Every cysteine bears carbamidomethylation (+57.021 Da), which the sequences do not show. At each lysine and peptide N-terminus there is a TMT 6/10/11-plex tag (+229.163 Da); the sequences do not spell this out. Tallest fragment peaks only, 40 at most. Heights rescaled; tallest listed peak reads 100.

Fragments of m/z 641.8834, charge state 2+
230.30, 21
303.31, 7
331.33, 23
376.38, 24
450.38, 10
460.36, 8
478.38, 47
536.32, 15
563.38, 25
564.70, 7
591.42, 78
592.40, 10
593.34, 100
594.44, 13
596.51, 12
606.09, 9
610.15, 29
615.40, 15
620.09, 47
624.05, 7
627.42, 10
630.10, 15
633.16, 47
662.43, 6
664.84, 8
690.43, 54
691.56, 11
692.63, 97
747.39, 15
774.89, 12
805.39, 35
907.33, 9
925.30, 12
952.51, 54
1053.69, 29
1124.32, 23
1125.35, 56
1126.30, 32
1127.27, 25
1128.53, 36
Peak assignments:
376.38 y1
536.32 y2
593.34 y3
692.63 y4
805.39 y5
952.51 y6
331.33 b1
478.38 b2
591.42 b3
690.43 b4
747.39 b5
907.33 b6
460.36 b2-H2O
303.31 a1
450.38 a2
563.38 a3
662.43 a4
633.16 p-H2O^2
592.40 b3 isotope
594.44 y3 isotope
691.56 b4 isotope
Peptide candidates:
  TFIVGCK | 0.99
Modifications: only the fixed ones; Molecular formula: C53[13C]8H101N11[15N]2O14S; Calculated monoisotopic mass: 1281.7521 Da; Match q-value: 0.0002; Source protein: WD repeat-containing protein 75 (WDR75, Q8IWA0); Residues: 95-101; Species: Homo sapiens; Precursor neutral mass: 1281.752 Da

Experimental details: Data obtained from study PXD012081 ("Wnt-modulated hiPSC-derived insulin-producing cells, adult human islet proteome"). The sample was prepared from Homo sapiens. Protein cleavage by trypsin. Fragmentation was carried out by CID, with Orbitrap Fusion as the instrument. Low-resolution MS/MS; allow 0.5 m/z on fragment masses.